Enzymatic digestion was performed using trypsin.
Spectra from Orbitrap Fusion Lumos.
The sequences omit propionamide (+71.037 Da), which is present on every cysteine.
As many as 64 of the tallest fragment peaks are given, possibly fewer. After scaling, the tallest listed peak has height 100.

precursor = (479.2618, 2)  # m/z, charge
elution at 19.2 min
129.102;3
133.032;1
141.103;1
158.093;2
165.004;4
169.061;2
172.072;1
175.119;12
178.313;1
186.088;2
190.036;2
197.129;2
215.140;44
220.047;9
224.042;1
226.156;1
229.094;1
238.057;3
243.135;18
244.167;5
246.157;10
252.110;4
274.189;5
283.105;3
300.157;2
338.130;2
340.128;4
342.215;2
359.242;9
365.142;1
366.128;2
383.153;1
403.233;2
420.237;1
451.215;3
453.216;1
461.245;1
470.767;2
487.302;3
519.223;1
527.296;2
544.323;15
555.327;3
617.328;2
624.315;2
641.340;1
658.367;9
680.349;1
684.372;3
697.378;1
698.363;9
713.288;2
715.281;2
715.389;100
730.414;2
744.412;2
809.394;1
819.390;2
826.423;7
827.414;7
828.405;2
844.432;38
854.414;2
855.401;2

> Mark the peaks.
y1-17 158.093
int GN 172.072
y1 175.119
int GQ 186.088
a2 215.140
int GNG 229.094
b2 243.135
y2 246.157
b3 300.157
y3-17 342.215
y3 359.242
b5-18 453.216
y4 487.302
y5-17 527.296
y5 544.323
y6-17 641.340
y6 658.367
y7-17 698.363
y7 715.389
y8-18 826.423
y8 844.432

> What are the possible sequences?
LEGNGQLAR
Confidence: 0.99
Other possibilities: none

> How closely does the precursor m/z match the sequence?
Computed m/z 479.2592, giving +5.3 ppm error.

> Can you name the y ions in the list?
y1, y2, y3, y4, y5, y6, y7 and y8.

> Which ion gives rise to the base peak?
m/z 715.389 is y7: the last 7 residues (GNGQLAR), charge 1+.

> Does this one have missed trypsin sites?
Missed cleavages: none.